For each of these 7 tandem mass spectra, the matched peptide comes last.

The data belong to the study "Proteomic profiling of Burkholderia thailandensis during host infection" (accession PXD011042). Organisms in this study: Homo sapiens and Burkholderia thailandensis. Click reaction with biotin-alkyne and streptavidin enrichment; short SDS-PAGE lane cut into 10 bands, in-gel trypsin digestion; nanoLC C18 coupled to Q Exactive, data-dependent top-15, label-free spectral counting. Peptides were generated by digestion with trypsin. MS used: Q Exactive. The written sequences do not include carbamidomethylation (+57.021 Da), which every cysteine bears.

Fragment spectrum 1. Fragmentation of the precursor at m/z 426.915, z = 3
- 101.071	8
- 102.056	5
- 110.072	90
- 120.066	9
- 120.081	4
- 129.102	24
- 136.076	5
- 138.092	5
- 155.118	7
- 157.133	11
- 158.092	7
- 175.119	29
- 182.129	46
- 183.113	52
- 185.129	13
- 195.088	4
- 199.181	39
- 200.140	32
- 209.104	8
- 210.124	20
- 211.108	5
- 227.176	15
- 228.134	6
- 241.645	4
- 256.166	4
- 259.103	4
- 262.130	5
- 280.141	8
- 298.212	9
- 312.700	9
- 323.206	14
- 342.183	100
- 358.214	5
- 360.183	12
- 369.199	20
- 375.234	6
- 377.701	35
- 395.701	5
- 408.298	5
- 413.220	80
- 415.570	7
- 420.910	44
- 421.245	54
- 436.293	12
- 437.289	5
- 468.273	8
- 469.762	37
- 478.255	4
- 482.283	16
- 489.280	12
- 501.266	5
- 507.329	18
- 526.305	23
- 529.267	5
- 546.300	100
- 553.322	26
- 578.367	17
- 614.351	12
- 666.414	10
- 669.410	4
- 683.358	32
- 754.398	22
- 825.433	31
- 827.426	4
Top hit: QVLIAAHGNSIR
Reliability: confident
Not ruled out: none found
PTMs: none | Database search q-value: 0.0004 | Organism: Burkholderia thailandensis | Observed mass: 1277.723 Da
Fragment annotation:
| m/z | ion |
|---|---|
| 101.071 | a1+ |
| 110.072 | imm H |
| 157.133 | int(IA-CO) |
| 158.092 | y1-NH3+ |
| 175.119 | y1+ |
| 185.129 | int(IA) |
| 195.088 | int(HG) |
| 199.181 | int(LI-CO) |
| 200.140 | a2+ |
| 209.104 | int(AH) |
| 210.124 | b2-H2O+ |
| 211.108 | b2-NH3+ |
| 227.176 | int(LI) |
| 228.134 | b2+ |
| 256.166 | int(IAA) |
| 259.103 | int(GNS) |
| 280.141 | int(AAH) |
| 298.212 | int(LIA) |
| 323.206 | b3-H2O+ |
| 342.183 | y6++ |
| 375.234 | y3+ |
| 377.701 | y7++ |
| 413.220 | y8++ |
| 420.910 | precursor-H2O+++ |
| 421.245 | precursor-H2O+++ isotope |
| 436.293 | b4-H2O+ |
| 469.762 | y9++ |
| 489.280 | y4+ |
| 507.329 | b5-H2O+ |
| 526.305 | y10++ |
| 546.300 | y5+ |
| 578.367 | b6-H2O+ |
| 683.358 | y6+ |
| 754.398 | y7+ |
| 825.433 | y8+ |

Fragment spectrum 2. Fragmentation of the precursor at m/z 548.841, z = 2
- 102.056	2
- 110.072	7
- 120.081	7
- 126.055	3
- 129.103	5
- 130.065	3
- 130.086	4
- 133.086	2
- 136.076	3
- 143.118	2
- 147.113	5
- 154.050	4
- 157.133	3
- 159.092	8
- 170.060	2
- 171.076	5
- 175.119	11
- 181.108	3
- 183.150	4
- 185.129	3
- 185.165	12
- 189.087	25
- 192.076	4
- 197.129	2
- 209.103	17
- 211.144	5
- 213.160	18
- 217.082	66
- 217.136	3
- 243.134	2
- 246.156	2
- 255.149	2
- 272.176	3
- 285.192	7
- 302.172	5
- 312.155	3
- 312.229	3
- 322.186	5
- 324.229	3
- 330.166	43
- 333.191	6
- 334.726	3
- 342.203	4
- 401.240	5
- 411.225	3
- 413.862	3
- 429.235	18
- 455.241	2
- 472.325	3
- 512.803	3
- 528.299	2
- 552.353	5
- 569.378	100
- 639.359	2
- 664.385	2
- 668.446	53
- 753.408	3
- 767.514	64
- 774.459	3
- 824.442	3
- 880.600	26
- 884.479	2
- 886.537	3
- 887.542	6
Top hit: SEIVVPLIAR
Reliability: confident
Not ruled out: none found
PTMs: none | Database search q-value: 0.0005 | Organism: Burkholderia thailandensis | Observed mass: 1095.667 Da
Fragment annotation:
| m/z | ion |
|---|---|
| 102.056 | imm E |
| 157.133 | int(IA-CO) |
| 175.119 | y1+ |
| 183.150 | int(PL-CO) |
| 185.129 | int(IA) |
| 185.165 | int(IV-CO) |
| 189.087 | a2+ |
| 197.129 | int(VP) |
| 211.144 | int(PL) |
| 213.160 | int(IV) |
| 217.082 | b2+ |
| 243.134 | int(EI) |
| 246.156 | y2+ |
| 285.192 | y5++ |
| 302.172 | a3+ |
| 312.155 | b3-H2O+ |
| 312.229 | int(IVV) |
| 324.229 | int(PLI) |
| 330.166 | b3+ |
| 334.726 | y6++ |
| 342.203 | int(EIV) |
| 401.240 | a4+ |
| 411.225 | b4-H2O+ |
| 429.235 | b4+ |
| 472.325 | y4+ |
| 528.299 | b5+ |
| 552.353 | y5-NH3+ |
| 569.378 | y5+ |
| 668.446 | y6+ |
| 767.514 | y7+ |
| 880.600 | y8+ |

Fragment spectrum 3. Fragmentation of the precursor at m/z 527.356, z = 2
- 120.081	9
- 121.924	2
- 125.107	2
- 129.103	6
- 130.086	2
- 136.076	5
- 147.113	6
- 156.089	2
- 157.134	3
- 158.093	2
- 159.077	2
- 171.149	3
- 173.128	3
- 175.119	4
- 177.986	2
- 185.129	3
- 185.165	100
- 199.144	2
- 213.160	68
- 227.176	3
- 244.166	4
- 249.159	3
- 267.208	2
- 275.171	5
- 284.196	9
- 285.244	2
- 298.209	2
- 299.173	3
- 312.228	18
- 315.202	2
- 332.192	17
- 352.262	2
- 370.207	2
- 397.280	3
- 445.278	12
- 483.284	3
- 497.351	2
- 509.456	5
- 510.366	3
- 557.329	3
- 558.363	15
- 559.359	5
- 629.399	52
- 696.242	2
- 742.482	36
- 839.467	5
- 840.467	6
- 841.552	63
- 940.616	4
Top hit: LVVIALLGGAK
Reliability: confident
Not ruled out: none found
PTMs: none | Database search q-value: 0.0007 | Organism: Burkholderia thailandensis | Observed mass: 1052.697 Da
Fragment annotation:
| m/z | ion |
|---|---|
| 129.103 | y1-H2O+ |
| 130.086 | y1-NH3+ |
| 147.113 | y1+ |
| 157.134 | int(IA-CO) |
| 171.149 | int(VV-CO) |
| 185.129 | int(IA) |
| 185.165 | a2+ |
| 199.144 | int(VV) |
| 213.160 | b2+ |
| 227.176 | int(LL) |
| 275.171 | y3+ |
| 284.196 | int(VIA) |
| 299.173 | int(LGGA) |
| 312.228 | b3+ |
| 315.202 | y7++ |
| 332.192 | y4+ |
| 397.280 | int(VIAL) |
| 445.278 | y5+ |
| 558.363 | y6+ |
| 629.399 | y7+ |
| 742.482 | y8+ |
| 841.552 | y9+ |
| 940.616 | y10+ |

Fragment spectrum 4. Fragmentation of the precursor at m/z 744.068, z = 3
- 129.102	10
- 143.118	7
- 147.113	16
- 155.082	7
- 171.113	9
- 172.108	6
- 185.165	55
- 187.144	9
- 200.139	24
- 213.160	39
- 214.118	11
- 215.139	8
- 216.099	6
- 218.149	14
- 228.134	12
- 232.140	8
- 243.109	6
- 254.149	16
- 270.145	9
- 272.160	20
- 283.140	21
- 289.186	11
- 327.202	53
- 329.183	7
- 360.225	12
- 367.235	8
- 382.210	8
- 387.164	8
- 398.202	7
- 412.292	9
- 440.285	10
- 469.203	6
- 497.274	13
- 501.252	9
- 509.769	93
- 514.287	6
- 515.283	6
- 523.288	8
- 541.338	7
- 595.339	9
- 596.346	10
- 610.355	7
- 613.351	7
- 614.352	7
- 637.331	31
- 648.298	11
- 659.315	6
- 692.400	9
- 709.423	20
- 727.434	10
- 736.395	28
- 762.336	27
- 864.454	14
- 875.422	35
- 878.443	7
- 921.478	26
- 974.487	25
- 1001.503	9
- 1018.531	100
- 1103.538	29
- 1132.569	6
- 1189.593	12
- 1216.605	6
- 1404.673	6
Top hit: IVNITSVVGSAGNPGQVNYAAAK
Reliability: confident
Not ruled out: none found
PTMs: none | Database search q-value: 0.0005 | Organism: Burkholderia thailandensis | Observed mass: 2229.182 Da
Fragment annotation:
| m/z | ion |
|---|---|
| 129.102 | y1-H2O+ |
| 147.113 | y1+ |
| 155.082 | int(PG) |
| 185.165 | a2+ |
| 187.144 | int(IT-CO) |
| 200.139 | y2-H2O+ |
| 213.160 | b2+ |
| 214.118 | int(VN) |
| 215.139 | int(IT) |
| 216.099 | int(GSA) |
| 218.149 | y2+ |
| 228.134 | int(NI) |
| 243.109 | int(AGN) |
| 272.160 | y3-NH3+ |
| 283.140 | int(PGQ) |
| 289.186 | y3+ |
| 327.202 | b3+ |
| 329.183 | int(NIT) |
| 360.225 | y4+ |
| 382.210 | int(PGQV) |
| 412.292 | a4+ |
| 440.285 | b4+ |
| 501.252 | y10-NH3++ |
| 509.769 | y10++ |
| 523.288 | y5+ |
| 541.338 | b5+ |
| 610.355 | b6-H2O+ |
| 637.331 | y6+ |
| 659.315 | int(PGQVNY) |
| 709.423 | b7-H2O+ |
| 727.434 | b7+ |
| 736.395 | y7+ |
| 864.454 | y8+ |
| 921.478 | y9+ |
| 1001.503 | y10-NH3+ |
| 1018.531 | y10+ |
| 1132.569 | y11+ |
| 1189.593 | y12+ |
| 1404.673 | y15+ |

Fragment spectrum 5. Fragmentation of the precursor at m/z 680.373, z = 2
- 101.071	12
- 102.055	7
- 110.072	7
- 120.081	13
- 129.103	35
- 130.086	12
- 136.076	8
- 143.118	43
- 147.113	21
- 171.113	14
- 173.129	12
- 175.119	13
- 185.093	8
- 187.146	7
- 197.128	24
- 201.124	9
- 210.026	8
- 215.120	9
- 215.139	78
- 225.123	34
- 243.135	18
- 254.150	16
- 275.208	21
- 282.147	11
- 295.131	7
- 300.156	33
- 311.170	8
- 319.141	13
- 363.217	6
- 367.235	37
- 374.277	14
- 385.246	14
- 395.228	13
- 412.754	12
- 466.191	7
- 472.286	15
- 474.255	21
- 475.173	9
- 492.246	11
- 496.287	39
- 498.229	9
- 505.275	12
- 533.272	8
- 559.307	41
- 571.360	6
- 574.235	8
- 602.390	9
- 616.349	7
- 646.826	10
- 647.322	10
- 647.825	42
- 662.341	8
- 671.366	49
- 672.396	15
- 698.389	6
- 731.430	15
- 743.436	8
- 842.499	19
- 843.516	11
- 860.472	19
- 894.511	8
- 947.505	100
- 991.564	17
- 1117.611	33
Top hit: ELGISEEEVVKK
Reliability: confident
Not ruled out: none found
PTMs: none | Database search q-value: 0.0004 | Observed mass: 1358.731 Da
Fragment annotation:
| m/z | ion |
|---|---|
| 102.055 | a1+ |
| 129.103 | y1-H2O+ |
| 130.086 | y1-NH3+ |
| 143.118 | int(LG-CO) |
| 147.113 | y1+ |
| 171.113 | int(LG) |
| 173.129 | int(IS-CO) |
| 201.124 | int(IS) |
| 215.139 | a2+ |
| 225.123 | b2-H2O+ |
| 243.135 | b2+ |
| 275.208 | y2+ |
| 282.147 | b3-H2O+ |
| 300.156 | b3+ |
| 374.277 | y3+ |
| 395.228 | b4-H2O+ |
| 474.255 | y8++ |
| 559.307 | y10++ |
| 602.390 | y5+ |
| 671.366 | precursor-H2O++ |
| 731.430 | y6+ |
| 860.472 | y7+ |
| 947.505 | y8+ |
| 1117.611 | y10+ |

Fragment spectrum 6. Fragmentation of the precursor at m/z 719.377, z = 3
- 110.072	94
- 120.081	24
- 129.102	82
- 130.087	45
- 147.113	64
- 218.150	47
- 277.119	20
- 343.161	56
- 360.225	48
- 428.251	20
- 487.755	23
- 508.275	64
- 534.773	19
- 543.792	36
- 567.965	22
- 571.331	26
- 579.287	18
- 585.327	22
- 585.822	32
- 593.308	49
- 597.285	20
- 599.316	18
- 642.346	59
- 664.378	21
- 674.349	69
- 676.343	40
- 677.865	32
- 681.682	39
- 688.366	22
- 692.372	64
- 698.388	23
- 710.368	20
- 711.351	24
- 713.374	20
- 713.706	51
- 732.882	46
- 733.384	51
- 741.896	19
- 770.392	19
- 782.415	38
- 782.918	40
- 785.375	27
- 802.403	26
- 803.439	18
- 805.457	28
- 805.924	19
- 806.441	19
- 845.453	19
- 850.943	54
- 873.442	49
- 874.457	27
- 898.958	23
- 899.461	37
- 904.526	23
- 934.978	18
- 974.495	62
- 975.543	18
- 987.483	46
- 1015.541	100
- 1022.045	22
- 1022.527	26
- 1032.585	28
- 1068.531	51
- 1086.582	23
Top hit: IGGDIHVLVAGHNAQGAADAAAK
Reliability: confident
Not ruled out: none found
PTMs: none | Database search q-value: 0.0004 | Organism: Burkholderia thailandensis | Observed mass: 2155.109 Da
Fragment annotation:
| m/z | ion |
|---|---|
| 110.072 | imm H |
| 129.102 | y1-H2O+ |
| 130.087 | y1-NH3+ |
| 147.113 | y1+ |
| 218.150 | y2+ |
| 343.161 | b4+ |
| 360.225 | y4+ |
| 585.327 | b12++ |
| 593.308 | b6+ |
| 599.316 | y7-H2O+ |
| 642.346 | b13++ |
| 664.378 | a7+ |
| 674.349 | y8+ |
| 676.343 | y15++ |
| 677.865 | b14++ |
| 681.682 | y22+++ |
| 692.372 | b7+ |
| 713.374 | precursor-H2O+++ |
| 713.706 | precursor-NH3+++ |
| 732.882 | y16++ |
| 733.384 | b15-NH3++ |
| 741.896 | b15++ |
| 782.415 | y17++ |
| 782.918 | y17++ isotope |
| 785.375 | y9-NH3+ |
| 802.403 | y9+ |
| 805.457 | b8+ |
| 805.924 | b17++ |
| 850.943 | y18++ |
| 873.442 | y10+ |
| 898.958 | b19++ |
| 899.461 | b19++ isotope |
| 904.526 | b9+ |
| 987.483 | y11+ |
| 1032.585 | b11+ |

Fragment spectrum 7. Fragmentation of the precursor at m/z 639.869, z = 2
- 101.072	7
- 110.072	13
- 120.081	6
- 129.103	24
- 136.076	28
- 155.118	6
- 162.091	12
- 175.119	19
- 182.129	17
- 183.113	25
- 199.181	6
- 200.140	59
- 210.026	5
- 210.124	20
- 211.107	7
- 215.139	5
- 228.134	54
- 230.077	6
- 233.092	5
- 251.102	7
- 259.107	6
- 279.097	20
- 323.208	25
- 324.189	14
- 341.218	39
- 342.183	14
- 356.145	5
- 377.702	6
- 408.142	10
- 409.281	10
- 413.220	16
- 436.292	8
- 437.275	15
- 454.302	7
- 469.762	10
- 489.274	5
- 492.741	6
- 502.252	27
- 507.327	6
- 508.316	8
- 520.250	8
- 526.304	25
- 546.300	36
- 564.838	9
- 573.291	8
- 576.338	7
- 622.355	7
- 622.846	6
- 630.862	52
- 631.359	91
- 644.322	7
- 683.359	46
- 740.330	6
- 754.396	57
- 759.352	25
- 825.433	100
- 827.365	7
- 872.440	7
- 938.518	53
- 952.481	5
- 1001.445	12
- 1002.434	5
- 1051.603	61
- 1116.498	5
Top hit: QVLIAAHGNSIR
Reliability: confident
Not ruled out: none found
PTMs: none | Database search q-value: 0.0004 | Organism: Burkholderia thailandensis | Observed mass: 1277.723 Da
Fragment annotation:
| m/z | ion |
|---|---|
| 101.072 | a1+ |
| 110.072 | imm H |
| 175.119 | y1+ |
| 200.140 | a2+ |
| 210.124 | b2-H2O+ |
| 211.107 | b2-NH3+ |
| 228.134 | b2+ |
| 323.208 | b3-H2O+ |
| 324.189 | b3-NH3+ |
| 341.218 | b3+ |
| 342.183 | y6++ |
| 377.702 | y7++ |
| 413.220 | y8++ |
| 436.292 | b4-H2O+ |
| 437.275 | b4-NH3+ |
| 454.302 | b4+ |
| 469.762 | y9++ |
| 489.274 | y4+ |
| 507.327 | b5-H2O+ |
| 508.316 | b5-NH3+ |
| 526.304 | y10++ |
| 546.300 | y5+ |
| 630.862 | precursor-H2O++ |
| 631.359 | precursor-NH3++ |
| 683.359 | y6+ |
| 754.396 | y7+ |
| 825.433 | y8+ |
| 938.518 | y9+ |
| 1051.603 | y10+ |